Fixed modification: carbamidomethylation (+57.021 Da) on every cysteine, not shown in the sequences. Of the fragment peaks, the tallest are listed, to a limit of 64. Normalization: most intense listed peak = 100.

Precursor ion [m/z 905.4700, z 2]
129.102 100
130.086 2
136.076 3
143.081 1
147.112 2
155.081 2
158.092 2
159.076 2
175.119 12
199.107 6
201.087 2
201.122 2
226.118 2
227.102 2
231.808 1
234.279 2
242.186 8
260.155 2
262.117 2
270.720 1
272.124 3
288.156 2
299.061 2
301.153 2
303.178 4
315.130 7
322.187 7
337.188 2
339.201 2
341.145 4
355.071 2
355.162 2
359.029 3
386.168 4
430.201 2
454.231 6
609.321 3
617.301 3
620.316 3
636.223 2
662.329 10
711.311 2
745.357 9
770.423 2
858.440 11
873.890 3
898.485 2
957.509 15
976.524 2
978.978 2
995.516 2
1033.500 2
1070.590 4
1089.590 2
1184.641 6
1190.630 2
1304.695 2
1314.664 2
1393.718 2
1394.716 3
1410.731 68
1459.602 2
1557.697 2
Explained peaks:
175.119  y1 +R
303.178  y2 +Q
617.301  y5 +QGE
745.357  y6 +Q
858.440  y7 +L
957.509  y8 +V
1070.590  y9 +I
1184.641  y10 +N
1410.731  y12 +PE
272.124  b2 +[+43.0058]-DL
158.092  y1-NH3
1393.718  y12-NH3
1304.695  b11-NH3
315.130  int. QGE
341.145  int. PEN
454.231  int. PENI
1394.716  y12-NH3 isotope
Peptide call: [+43.0058]-DLKPENIVLQQGEQR
Estimated probability: 0.90
Modified residues: carbamylation on the N-terminus | Calculated monoisotopic mass: 1808.9381 Da | Precursor error: -7.0 ppm | Cleavages seen: 10 of 14 | Protein's organism: Homo sapiens | Observed mass: 1808.925 Da | Order not fixed by the main ion series: D1-L2, P4-E5, Q11-E13

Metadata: The material is from Homo sapiens. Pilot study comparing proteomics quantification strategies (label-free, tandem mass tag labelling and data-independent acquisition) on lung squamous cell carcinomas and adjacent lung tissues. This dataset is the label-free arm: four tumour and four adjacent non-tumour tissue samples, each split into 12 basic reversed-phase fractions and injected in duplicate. The sample: material: lung tissue; clinical group: lung squamous cell carcinoma tumor; method: label-free LC-MS/MS, Q Exactive, basic reversed-phase fractionation; fraction: bRPLC fraction 11. Protein digestion was performed with trypsin. The data were collected using HCD fragmentation.